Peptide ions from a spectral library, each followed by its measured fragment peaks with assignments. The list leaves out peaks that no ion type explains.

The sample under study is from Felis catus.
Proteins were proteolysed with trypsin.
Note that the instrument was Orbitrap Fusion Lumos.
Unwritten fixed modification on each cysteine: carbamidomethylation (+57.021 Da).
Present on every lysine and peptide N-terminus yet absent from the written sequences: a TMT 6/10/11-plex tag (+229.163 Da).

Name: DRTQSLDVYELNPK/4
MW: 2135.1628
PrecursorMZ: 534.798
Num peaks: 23
102.05 7 imm. E
136.08 26 imm. Y
228.13 4 int. LN
230.17 13 cleaved tag
237.17 21 y2++
293.11 3 int. YE
345.20 2 b1
376.27 30 y1
465.76 3 b6++
473.33 83 y2
523.28 98 b7++
570.34 2 y3-NH3
572.81 67 b8++
587.37 10 y3
654.34 51 b9++
718.86 100 b10++
775.40 10 b11++
823.91 3 b12-NH3++
832.42 4 b12++
1028.52 2 b7-NH3
1045.54 12 b7
1144.61 8 b8
1436.72 3 b10
Posterior probability: 99%